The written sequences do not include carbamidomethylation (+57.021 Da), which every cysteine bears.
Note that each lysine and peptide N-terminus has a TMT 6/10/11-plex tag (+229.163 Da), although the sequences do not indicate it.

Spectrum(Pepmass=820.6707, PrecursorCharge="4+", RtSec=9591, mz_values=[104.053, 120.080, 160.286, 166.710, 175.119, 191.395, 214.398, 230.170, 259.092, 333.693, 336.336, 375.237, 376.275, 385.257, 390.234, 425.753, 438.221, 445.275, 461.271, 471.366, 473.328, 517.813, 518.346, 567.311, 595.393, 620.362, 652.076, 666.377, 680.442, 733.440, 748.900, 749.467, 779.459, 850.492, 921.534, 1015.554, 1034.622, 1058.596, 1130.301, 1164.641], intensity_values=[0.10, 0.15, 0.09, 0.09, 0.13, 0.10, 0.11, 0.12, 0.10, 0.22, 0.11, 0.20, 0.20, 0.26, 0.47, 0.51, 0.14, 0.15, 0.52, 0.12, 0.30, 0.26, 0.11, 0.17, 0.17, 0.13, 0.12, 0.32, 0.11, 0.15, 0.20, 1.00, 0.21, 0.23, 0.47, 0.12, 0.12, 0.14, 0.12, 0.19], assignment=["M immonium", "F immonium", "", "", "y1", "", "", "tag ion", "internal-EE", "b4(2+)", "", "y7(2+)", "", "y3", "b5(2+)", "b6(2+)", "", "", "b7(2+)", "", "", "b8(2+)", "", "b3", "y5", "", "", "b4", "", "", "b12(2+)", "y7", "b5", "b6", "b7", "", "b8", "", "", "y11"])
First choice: HEAVLAALFGEEVMEEMSEQAPGPLPLR
Posterior probability: 0.90
PTMs: only the fixed ones; Theoretical neutral mass: 3278.6518 Da; Explained intensity: 72%; Bonds covered: 12 of 27; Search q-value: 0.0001; Species: Felis catus; Measured neutral mass: 3278.654 Da; Residues the ladder does not order: H1-A3, F9-E12, V13-M17, S18-A21, P22-G23, P24-L25, P26-L27

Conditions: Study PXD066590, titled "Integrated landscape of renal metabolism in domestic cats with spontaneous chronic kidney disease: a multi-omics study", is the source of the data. The sample was prepared from Felis catus. Conditions of this sample: material: kidney medulla. Peptides were produced with trypsin as the protease. Which instrument? Orbitrap Fusion Lumos.